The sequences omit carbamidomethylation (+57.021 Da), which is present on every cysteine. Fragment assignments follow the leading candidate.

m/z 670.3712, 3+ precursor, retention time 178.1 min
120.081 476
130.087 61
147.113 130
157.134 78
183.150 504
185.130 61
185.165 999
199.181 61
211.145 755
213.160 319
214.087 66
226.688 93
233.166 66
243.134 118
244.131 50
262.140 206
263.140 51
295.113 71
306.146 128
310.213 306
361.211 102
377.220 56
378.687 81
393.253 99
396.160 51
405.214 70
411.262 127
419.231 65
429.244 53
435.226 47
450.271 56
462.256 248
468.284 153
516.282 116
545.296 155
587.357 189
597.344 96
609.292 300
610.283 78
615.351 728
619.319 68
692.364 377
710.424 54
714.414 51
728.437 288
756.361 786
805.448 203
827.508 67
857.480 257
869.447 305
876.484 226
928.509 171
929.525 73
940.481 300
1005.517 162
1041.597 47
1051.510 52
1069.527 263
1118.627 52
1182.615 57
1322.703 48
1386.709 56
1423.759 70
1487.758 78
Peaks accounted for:
ion	m/z
immonium F	120.081
y(1)-NH3	130.087
y(1)	147.113
internal AL-CO	157.134
internal IP-CO	183.150
internal AL	185.130
a(2)	185.165
internal IP	211.145
b(2)	213.160
internal IE	243.134
y(2)-H2O	244.131
y(2)	262.140
internal FM(+15.99)	295.113
internal TGF	306.146
b(3)	310.213
y(3)	361.211
y(6)(2+)	378.687
internal FM(+15.99)T	396.160
internal VTGF	405.214
internal PLVT	411.262
internal TGFI	419.231
y(7)(2+)	435.226
y(4)	462.256
internal PLVTG	468.284
y(5)-CH4SO	545.296
y(5)	609.292
internal PLVTGF	615.351
y(6)-CH4SO	692.364
y(6)	756.361
y(7)-CH4SO	805.448
b(8)	827.508
y(7)	869.447
y(8)-CH4SO	876.484
y(8)	940.481
y(9)-H2O	1051.510
y(9)	1069.527
y(10)	1182.615
y(12)-CH4SO	1322.703
y(12)	1386.709
y(13)-CH4SO	1423.759
y(13)	1487.758
ID: VIPLVTGFIEALFM(+15.99)TVDK [99%]
Modifications: oxidation on M14 | Chemical formula: C95H153N19O26S | Monoisotopic mass: 2008.0955 Da | Mass error: -1.8 ppm | Bond coverage: 14 of 17 | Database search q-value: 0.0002 | Measured neutral mass: 2008.092 Da | Residues the ladder does not order: V1-I2, L4-V5, G7-F8

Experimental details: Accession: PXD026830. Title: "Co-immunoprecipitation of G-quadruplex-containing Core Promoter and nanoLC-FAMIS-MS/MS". The biological source of the sample is Homo sapiens. Proteolytic enzyme: trypsin. Mass spectrometer: Orbitrap Exploris 480. Fragmentation method: HCD.